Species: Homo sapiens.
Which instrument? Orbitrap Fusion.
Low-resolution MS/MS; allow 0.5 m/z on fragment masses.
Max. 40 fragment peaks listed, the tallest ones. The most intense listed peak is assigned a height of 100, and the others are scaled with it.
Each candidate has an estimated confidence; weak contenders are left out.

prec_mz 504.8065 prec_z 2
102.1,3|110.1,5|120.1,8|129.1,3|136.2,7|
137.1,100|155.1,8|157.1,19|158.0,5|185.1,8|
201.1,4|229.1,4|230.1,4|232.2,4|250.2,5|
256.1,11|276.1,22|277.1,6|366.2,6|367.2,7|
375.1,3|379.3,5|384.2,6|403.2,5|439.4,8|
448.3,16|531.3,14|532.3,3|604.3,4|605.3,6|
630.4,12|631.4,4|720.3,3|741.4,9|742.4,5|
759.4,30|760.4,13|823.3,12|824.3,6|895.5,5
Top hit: LK[Label:13C(6)15N(2)]EVFQTK[Label:13C(6)15N(2)] [0.99]
Mods: a heavy SILAC label on K2 and a heavy SILAC label on K8; Elemental formula: C34[13C]12H77N7[15N]4O13; Monoisotopic mass: 1007.5986 Da; Explained intensity: 65%; Cleavages seen: 7 of 7; Species: Homo sapiens
Ion assignments: Imm-F at 120.1, y1-H2O at 137.1, y1 at 155.1, b2-H2O at 232.2, b2 at 250.2, y2 at 256.1, y3-H2O at 366.2, y3-NH3 at 367.2, b3 at 379.3, y3 at 384.2, y7^2 at 448.3, y4 at 531.3, y4 13C at 532.3, y5 at 630.4, y5 13C at 631.4, y6-H2O at 741.4, y6 at 759.4, y6 13C at 760.4, y7 at 895.5